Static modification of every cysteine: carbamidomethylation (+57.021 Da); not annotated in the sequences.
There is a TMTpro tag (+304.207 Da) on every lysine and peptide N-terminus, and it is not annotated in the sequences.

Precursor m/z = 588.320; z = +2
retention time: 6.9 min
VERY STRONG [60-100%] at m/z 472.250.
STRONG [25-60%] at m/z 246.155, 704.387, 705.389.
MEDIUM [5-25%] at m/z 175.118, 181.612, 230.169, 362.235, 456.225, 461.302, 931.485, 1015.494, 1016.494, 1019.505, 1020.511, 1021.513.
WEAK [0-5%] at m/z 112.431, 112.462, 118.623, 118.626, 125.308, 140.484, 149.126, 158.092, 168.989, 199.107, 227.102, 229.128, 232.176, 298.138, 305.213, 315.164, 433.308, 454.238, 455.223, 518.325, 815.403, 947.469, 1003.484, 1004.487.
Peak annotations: 175.12 is y1 +R, 246.16 is y2 +A, 472.25 is y4 +PE, 362.24 is b1 +G, 461.30 is b2 +V, 518.33 is b3 +G, 704.39 is b5 +AD, 158.09 is y1-NH3, 229.13 is y2-NH3, 454.24 is y4-H2O, 455.22 is y4-NH3, 433.31 is a2, 199.11 is internal PE-CO, 227.10 is internal PE, 298.14 is internal PEA, 305.21 is whole tag
First choice: GVGADPEAR
Estimated confidence: 0.99
Chemical formula: C43[13C]7H83N13[15N]2O17
Explained intensity: 58%
Organism: Homo sapiens
Residues whose order the peaks leave open: A4-D5, P6-E7

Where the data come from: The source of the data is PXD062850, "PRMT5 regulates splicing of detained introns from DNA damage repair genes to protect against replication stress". The specimen is from Homo sapiens. The study asks why Merkel cell carcinoma cells are sensitive to PRMT5 inhibition. Cells were treated with a PRMT5 inhibitor for 4, 8 or 12 days and profiled by multiplexed TMT proteomics, alongside CRISPR screening and transcriptome analysis of detained intron splicing. Sample details: material: Merkel cell carcinoma cells. Proteins were cut into peptides with trypsin. Spectra from Orbitrap Eclipse, fragmentation method HCD.